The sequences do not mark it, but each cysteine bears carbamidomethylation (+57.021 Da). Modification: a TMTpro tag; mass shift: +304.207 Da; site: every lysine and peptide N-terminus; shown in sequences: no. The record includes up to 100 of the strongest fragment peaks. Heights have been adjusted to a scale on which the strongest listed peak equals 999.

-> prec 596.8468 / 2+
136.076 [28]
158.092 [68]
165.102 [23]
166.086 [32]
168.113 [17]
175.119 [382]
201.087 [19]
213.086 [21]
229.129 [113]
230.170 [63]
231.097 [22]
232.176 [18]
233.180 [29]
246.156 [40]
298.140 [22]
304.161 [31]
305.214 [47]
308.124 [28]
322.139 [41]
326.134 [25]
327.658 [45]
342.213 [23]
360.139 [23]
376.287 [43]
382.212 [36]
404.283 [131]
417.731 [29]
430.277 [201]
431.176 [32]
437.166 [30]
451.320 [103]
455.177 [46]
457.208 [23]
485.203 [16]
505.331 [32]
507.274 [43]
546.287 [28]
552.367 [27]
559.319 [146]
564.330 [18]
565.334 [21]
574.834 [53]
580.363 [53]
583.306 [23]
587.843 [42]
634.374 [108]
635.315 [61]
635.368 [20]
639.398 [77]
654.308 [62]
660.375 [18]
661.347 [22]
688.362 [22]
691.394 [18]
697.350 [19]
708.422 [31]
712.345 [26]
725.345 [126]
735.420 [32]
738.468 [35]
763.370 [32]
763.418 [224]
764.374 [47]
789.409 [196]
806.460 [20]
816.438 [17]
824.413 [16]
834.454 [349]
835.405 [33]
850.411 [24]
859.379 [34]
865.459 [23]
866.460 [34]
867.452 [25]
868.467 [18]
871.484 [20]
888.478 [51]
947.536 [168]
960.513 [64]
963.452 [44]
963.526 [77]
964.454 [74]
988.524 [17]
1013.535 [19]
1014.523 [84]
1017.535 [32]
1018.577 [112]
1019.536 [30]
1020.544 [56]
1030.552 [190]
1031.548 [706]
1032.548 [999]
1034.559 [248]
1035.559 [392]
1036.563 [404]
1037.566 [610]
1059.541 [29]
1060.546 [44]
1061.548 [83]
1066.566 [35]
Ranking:
1. VTEEAIAR (confidence 99%)
Molecular formula: C45[13C]7H90N12[15N]2O17; Monoisotopic mass: 1191.6784 Da; Error: +0.5 ppm; Explained intensity: 30%; Bonds covered: 7 of 7; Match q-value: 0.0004; Measured neutral mass: 1191.679 Da
Peak assignments: y(1)-NH3+ (158.092); y(1)+ (175.119); y(2)-NH3+ (229.129); y(2)+ (246.156); intact tag (305.214); y(3)-NH3+ (342.213); int. TEE (360.139); a(1)+ (376.287); b(1)+ (404.283); y(4)+ (430.277); int. TEEA (431.176); b(2)+ (505.331); y(5)+ (559.319); prec-H2O++ (587.843); b(3)+ (634.374); y(6)+ (688.362); a(4)+ (735.420); b(4)+ (763.418); y(7)+ (789.409); a(5)+ (806.460); b(5)-H2O+ (816.438); b(5)+ (834.454); b(6)+ (947.536); b(7)+ (1018.577)

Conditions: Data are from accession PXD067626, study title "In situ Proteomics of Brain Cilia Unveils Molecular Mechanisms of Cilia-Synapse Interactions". Source organism: Mus musculus. The sample: extract: streptavidin-enriched biotinylated proteins; fraction: fraction 1. Protein cleavage by trypsin. Precursor fragmentation: HCD.